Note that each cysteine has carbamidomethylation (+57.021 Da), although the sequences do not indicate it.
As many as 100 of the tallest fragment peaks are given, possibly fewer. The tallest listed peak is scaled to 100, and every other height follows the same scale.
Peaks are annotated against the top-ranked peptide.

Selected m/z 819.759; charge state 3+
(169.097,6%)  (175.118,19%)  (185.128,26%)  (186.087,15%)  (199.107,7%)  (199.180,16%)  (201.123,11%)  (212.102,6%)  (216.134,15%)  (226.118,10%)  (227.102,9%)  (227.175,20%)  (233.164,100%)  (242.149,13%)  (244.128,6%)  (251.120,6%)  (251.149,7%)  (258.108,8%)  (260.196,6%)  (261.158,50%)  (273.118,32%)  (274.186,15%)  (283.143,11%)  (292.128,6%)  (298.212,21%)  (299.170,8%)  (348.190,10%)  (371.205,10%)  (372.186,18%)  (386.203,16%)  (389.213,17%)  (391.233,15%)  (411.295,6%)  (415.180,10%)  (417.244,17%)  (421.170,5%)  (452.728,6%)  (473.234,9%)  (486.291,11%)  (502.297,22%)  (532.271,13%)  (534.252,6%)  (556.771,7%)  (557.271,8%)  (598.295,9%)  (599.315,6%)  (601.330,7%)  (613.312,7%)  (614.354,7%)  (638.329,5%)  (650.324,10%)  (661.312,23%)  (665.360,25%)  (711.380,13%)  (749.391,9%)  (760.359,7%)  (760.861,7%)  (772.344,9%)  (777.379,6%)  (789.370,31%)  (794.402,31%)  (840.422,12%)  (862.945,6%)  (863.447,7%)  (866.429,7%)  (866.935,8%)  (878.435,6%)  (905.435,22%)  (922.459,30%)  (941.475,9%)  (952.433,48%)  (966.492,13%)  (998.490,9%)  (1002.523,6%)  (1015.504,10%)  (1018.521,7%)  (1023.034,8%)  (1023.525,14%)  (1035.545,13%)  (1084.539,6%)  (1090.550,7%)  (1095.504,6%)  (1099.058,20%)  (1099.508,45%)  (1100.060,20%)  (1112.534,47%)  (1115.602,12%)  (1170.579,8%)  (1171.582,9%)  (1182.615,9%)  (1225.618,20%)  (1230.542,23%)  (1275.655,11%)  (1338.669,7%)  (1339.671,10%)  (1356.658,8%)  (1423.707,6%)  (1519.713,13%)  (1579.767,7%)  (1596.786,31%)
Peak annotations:
233.164	a2
261.158	b2
273.118	internal SGQ
794.402	y6
1596.786	y13
922.459	y7
665.360	y5
502.297	y4
905.435	y7-NH3
1099.058	b19++
372.186	y3-NH3
389.213	y3
386.203	internal LSGQ
1035.545	y8
1275.655	b12
415.180	internal PTTD
371.205	y3-H2O
348.190	b3
1182.615	y9
299.170	internal GQL
1579.767	y13-NH3
863.447	y14++ 13C
1018.521	y8-NH3
1090.550	b19-NH3++
244.128	y2-NH3
534.252	internal LQEY
862.945	y14++
777.379	y6-NH3
452.728	y7-H2O++
421.170	internal QEY
638.329	b12++
Peptide call: FLSGQLSKPTTDFLQEYLQNK
Assignment confidence: 99%
Runners-up: none
PTMs: none; Calculated monoisotopic mass: 2456.2587 Da; Cleavages seen: 12 of 20; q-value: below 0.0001; Protein: A kinase (PRKA) anchor protein 8-like (akap8l, A0A671TD72); Position in protein: 398-418; Order not fixed by the main ion series: F1-L2, G4-S7, P9-D12, N20-K21

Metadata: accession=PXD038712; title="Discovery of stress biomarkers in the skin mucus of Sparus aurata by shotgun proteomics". The sample derives from Sparus aurata. Experimental condition: material: skin mucus; treatment: hypoxia. Digestion of the proteins employed trypsin. Mass spectrometer used: Q Exactive.